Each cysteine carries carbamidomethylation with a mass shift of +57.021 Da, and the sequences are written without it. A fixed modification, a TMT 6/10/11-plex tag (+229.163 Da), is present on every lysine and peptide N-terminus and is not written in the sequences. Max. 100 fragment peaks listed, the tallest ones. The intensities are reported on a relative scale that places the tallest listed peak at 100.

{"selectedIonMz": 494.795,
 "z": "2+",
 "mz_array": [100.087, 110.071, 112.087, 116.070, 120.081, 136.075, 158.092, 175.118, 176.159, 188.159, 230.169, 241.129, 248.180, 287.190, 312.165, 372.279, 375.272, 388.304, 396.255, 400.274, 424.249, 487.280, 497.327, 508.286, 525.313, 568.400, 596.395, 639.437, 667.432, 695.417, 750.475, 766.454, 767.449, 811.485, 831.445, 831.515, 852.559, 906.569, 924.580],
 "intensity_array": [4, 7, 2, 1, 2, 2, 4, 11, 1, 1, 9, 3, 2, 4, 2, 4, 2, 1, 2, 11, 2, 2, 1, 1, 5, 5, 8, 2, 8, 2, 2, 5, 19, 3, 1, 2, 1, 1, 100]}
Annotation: imm R-NH3 (112.087), y1-NH3+ (158.092), y1+ (175.118), cleaved tag (230.169), b1+ (287.190), a2+ (372.279), b2+ (400.274), b3+ (497.327), y5-CH4SO+ (525.313), a4+ (568.400), b4+ (596.395), a5+ (639.437), b5+ (667.432)
Best match: GLPVAM[Oxidation]R (confident, 99%)
Chemical formula: C40[13C]4H78N11[15N]O11S
Explained intensity: 30%
From protein: Peptidase S9 prolyl oligopeptidase catalytic domain-containing protein (NEMVEDRAFT_v1g163628, A7RWV1)
Taxon: Nematostella vectensis
Observed mass: 987.575 Da
Residues whose order the peaks leave open: none

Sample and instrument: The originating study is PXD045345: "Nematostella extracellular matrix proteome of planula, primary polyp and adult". Sample organism: Nematostella vectensis. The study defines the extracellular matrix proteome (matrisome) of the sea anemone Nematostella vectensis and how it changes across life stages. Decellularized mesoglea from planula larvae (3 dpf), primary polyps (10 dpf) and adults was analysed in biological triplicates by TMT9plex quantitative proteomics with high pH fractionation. Experimental condition: material: decellularized mesoglea (extracellular matrix). Digestion was done with trypsin. Instrument of acquisition: Q Exactive.